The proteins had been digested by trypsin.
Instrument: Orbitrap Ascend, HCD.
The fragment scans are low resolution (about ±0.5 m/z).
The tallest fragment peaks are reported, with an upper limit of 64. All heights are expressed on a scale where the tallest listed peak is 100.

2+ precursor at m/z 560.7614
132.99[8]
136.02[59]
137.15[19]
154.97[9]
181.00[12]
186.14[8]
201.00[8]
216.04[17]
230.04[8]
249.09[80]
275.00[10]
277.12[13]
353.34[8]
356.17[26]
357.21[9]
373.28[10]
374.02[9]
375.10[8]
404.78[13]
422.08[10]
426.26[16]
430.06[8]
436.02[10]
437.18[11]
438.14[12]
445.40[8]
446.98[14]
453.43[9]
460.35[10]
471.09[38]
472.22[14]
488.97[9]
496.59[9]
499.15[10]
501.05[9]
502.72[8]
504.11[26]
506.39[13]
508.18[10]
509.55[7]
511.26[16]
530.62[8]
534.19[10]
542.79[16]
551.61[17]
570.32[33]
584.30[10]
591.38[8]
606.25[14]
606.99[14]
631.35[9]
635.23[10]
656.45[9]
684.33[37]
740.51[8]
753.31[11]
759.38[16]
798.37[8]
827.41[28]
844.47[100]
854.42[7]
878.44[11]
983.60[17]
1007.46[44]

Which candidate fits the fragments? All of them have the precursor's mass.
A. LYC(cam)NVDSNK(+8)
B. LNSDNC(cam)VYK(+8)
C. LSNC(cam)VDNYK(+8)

Best fit: A
b and y ions matched in the spectrum: 11 for A, 5 for B and 5 for C.

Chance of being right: 99%
Fragment assignments: [(356.17, "y3"), (471.09, "y4"), (570.32, "y5"), (684.33, "y6"), (844.47, "y7"), (1007.46, "y8"), (277.12, "b2"), (437.18, "b3"), (534.19, "b4-NH3"), (249.09, "a2"), (136.02, "imm. Y"), (357.21, "y3 isotope"), (472.22, "y4 isotope")]